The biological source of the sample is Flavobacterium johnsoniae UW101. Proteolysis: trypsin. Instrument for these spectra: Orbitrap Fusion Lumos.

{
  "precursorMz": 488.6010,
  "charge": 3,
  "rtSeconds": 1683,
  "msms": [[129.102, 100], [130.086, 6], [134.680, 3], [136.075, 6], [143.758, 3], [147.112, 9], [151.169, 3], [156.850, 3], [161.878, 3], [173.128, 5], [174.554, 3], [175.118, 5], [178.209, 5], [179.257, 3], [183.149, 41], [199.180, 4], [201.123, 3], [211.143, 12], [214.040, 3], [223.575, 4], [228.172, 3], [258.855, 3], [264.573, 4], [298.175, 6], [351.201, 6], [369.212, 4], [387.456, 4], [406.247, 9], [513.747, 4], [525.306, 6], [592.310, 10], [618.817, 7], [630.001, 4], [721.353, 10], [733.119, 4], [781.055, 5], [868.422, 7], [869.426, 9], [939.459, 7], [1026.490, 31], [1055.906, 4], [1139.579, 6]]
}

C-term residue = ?
Lysine, K.

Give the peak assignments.
- 129.102: y1-H2O
- 130.086: y1-NH3
- 147.112: y1
- 211.143: b2-NH3
- 228.172: b2
- 298.175: internal PIS
- 369.212: internal PISA
- 406.247: y3
- 513.747: y9++
- 592.310: y5
- 618.817: y11++
- 721.353: y6
- 868.422: y7
- 939.459: y8
- 1026.490: y9
- 1139.579: y10

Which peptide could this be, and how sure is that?
VKPISAFEADMKK
Confidence in the match: 0.99